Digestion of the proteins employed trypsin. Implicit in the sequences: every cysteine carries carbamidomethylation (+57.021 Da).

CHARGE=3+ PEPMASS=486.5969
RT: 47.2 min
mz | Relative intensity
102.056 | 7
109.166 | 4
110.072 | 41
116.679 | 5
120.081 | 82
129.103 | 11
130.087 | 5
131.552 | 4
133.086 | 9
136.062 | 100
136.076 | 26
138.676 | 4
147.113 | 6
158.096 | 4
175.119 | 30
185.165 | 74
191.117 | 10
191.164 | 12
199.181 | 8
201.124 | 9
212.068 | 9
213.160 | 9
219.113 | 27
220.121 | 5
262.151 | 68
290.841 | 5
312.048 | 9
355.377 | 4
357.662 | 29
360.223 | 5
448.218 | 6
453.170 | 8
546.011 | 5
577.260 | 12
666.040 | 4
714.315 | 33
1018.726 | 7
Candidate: LVFAVTIHEADSR (99%)
Chemical formula: C65H104N18O20
Calculated monoisotopic mass: 1456.7674 Da
Bond coverage: 6 of 12
Measured neutral mass: 1456.769 Da
Order not fixed by the main ion series: L1-V2, F3-I7, A10-D11
Interpreted peaks:
| m/z | ion |
|---|---|
| 120.081 | imm F |
| 185.165 | a2 |
| 262.151 | y2 |
| 110.072 | imm H |
| 714.315 | y6 |
| 175.119 | y1 |
| 357.662 | y6^2+ |
| 219.113 | int(FA) |
| 577.260 | y5 |
| 191.117 | int(FA-CO) |
| 213.160 | b2 |
| 201.124 | int(VT) |
| 453.170 | int(HEAD) |
| 102.056 | imm E |
| 448.218 | y4 |